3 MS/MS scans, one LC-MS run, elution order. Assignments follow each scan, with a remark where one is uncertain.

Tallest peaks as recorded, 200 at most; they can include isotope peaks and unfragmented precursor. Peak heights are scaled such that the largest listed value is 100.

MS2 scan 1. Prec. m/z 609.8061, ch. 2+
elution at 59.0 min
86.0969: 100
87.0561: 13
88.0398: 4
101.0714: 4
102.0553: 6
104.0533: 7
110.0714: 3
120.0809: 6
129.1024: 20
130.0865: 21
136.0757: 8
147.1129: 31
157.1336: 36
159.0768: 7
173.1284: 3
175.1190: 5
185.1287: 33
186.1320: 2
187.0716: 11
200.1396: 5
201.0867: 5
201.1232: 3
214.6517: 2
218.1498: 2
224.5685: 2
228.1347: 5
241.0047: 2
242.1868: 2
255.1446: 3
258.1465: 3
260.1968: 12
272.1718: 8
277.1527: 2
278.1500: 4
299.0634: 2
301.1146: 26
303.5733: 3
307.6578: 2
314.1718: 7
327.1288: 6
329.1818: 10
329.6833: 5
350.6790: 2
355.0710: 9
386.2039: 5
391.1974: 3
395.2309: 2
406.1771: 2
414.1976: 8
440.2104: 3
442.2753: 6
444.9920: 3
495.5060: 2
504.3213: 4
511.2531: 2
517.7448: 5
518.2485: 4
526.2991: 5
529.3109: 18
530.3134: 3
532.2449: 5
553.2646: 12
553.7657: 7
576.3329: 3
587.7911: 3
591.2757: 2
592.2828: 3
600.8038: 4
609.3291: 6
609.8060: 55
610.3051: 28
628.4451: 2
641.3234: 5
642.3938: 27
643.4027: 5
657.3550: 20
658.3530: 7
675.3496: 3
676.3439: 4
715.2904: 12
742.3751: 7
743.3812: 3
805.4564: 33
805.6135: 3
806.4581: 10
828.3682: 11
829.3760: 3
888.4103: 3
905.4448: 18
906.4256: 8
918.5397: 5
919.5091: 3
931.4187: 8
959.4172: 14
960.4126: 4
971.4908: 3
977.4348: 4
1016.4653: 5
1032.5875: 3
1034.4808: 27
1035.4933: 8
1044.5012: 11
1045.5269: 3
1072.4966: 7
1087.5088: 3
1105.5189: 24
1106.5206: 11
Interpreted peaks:
86.10	imm L/I
102.06	imm E
104.05	imm M
129.10	y1-H2O
130.09	y1-NH3
136.08	imm Y
147.11	y1
157.13	a2
185.13	b2
186.13	b2 iso1
201.09	AE internal
242.19	y2-H2O
260.20	y2
314.17	b3
504.32	y4
517.74	y8^2
518.25	y8^2 iso1
553.26	y9^2
553.77	y9^2 iso1
600.80	p-H2O^2
609.81	p^2
610.31	p^2 iso1
641.32	y5
715.29	b6
742.38	y6
743.38	y6 iso1
828.37	b7
829.38	b7 iso1
888.41	y7-NH3
905.44	y7
931.42	a8
959.42	b8
960.41	b8 iso1
1016.47	y8-H2O
1034.48	y8
1035.49	y8 iso1
1044.50	a9
1072.50	b9
1087.51	y9-H2O
1105.52	y9
1106.52	y9 iso1
Sequences that fit:
  LAEYTDLMLK + a sodium ion in place of a proton (+21.982 Da) (site open), probability 0.90
Organism: Bos taurus
Measured neutral mass: 1217.598 Da

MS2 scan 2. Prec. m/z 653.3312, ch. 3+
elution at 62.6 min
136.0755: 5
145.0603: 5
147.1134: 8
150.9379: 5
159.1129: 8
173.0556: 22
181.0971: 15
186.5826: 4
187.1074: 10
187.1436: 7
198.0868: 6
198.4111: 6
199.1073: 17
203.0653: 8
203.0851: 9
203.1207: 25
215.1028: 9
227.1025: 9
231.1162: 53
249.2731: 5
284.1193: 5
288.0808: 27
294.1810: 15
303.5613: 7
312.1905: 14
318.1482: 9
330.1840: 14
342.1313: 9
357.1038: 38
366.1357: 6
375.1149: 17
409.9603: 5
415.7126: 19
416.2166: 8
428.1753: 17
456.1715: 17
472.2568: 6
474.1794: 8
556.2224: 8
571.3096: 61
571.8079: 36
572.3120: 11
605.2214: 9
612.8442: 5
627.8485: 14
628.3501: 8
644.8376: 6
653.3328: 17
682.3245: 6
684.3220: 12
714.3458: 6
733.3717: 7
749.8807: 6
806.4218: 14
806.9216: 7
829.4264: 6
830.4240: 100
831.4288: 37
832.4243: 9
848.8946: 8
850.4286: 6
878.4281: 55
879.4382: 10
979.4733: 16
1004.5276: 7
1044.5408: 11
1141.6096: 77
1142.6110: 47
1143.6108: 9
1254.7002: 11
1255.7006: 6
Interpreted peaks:
145.06	a2
147.11	y1
159.11	SV-CO internal
173.06	b2
181.10	PT-H2O internal
187.11	SV internal
199.11	PT internal
203.07	DS internal
203.12	VM-CO internal
227.10	PE internal
231.12	VM internal
288.08	b3
294.18	LPT-H2O internal
312.19	LPT internal
318.15	SVM internal
330.18	VMV internal
357.10	b4-H2O
375.11	b4
415.71	y7^2
416.22	y7^2 iso1
456.17	b5-H2O
472.26	y8^2
474.18	b5
556.22	PEEEA internal
571.31	y10^2
571.81	y10^2 iso1
572.31	y10^2 iso2
605.22	b6
627.85	y11^2
628.35	y11^2 iso1
653.33	p^3
684.32	PEEEAK internal
733.37	y6
830.42	y7
831.43	y7 iso1
1044.54	y9
1141.61	y10
1142.61	y10 iso1
1143.61	y10 iso2
1254.70	y11
1255.70	y11 iso1
Sequences that fit:
  N(+0.98)GDSVMVLPTIPEEEAKK, probability 0.98
PTMs: deamidation on N1
Explained intensity: 76%
Organism: Bos taurus
Measured neutral mass: 1956.972 Da

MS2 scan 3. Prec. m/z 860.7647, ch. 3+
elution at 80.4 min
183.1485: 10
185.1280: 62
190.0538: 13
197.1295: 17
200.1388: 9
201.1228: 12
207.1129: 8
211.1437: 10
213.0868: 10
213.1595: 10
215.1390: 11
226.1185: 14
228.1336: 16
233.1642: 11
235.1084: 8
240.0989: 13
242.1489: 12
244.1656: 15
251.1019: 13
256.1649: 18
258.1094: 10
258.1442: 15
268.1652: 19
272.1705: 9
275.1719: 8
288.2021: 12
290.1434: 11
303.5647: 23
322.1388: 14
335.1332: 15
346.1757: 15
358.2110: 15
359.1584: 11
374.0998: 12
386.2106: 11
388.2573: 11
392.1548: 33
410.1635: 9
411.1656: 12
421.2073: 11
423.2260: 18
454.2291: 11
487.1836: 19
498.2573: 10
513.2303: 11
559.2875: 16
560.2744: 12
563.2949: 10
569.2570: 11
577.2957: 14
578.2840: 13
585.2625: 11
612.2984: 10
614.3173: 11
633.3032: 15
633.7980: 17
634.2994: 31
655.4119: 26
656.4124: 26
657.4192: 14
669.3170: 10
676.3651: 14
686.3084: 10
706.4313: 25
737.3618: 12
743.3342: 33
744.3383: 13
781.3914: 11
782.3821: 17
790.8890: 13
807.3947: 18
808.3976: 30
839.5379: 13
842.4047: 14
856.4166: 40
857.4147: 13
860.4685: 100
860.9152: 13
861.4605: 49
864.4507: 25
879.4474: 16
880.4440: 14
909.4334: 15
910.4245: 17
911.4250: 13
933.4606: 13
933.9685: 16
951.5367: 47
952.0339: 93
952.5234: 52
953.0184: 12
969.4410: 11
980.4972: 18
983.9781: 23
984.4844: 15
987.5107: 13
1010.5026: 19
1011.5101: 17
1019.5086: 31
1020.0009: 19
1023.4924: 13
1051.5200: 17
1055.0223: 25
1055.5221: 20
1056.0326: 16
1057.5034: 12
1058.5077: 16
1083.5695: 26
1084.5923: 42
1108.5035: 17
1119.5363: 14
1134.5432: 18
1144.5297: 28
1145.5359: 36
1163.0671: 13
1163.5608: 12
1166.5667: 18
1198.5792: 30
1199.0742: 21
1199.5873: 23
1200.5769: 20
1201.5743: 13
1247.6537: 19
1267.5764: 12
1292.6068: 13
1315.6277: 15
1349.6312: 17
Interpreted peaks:
185.13	b2
228.13	LGG internal
256.16	b3
454.23	b5-H2O
614.32	b7
686.31	y6
743.33	y7
744.34	y7 iso1
782.38	y14-NH3^2
790.89	y14^2
856.42	y8
857.41	y8 iso1
933.46	y17^2
933.97	y17^2 iso1
983.98	y18^2
984.48	y18^2 iso1
987.51	y19-CH4SO^2
1010.50	y19-H2O^2
1019.51	y19^2
1055.02	y20^2
1055.52	y20^2 iso1
1056.03	y20^2 iso2
1119.54	y21^2
1163.07	y22^2
1163.56	y22^2 iso1
1198.58	y23^2
1199.07	y23^2 iso1
1247.65	b13-H2O
1315.63	y12
Sequences that fit:
  LAASEAATAITHQAM(+15.99)QILGGM(+31.99)GYVK, probability 0.55
Measured neutral mass: 2579.272 Da

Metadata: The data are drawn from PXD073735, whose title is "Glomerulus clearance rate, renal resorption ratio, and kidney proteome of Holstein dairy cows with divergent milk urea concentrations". Sample from Bos taurus. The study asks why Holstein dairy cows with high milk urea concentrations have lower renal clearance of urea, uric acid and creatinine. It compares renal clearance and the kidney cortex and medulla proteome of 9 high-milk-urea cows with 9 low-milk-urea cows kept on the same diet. Sample details: strain: German Holstein; material: kidney cortex and medulla; medium: total mixed ration, 15% crude protein. The enzyme used for digestion was trypsin. The mass spectrometer used for acquisition was Q Exactive HF.